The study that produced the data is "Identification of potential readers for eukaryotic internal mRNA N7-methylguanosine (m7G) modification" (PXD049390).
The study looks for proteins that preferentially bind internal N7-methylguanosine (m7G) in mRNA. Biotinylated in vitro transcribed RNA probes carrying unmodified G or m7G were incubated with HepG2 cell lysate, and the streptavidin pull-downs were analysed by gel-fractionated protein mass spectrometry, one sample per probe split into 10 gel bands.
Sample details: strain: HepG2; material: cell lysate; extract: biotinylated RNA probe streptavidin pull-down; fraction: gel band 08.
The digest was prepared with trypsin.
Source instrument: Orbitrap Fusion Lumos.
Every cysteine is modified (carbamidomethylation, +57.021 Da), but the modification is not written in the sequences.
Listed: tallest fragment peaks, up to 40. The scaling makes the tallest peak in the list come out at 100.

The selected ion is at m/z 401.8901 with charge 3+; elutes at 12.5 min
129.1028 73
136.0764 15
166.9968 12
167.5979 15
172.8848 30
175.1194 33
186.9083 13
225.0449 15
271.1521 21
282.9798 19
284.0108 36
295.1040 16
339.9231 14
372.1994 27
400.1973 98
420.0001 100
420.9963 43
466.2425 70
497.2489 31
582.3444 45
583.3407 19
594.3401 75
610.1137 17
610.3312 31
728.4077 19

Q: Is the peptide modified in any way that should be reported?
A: None to report.

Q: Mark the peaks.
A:
136.0764 Y immonium
175.1194 y(1)
271.1521 b(2)
372.1994 a(3)
400.1973 b(3)
466.2425 y(3)
497.2489 b(4)
594.3401 y(4)
610.3312 b(5)

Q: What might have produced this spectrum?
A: RNEPIKYQR
Est. probability: 0.99

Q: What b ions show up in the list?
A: b2, b3, b4 and b5.

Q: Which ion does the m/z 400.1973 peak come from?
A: Ion b(3) is the peak at m/z 400.1973: the first 3 residues (RNE), charge 1+.

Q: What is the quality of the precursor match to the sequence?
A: That is an error of -2.9 ppm, since the calculated m/z is 401.8913.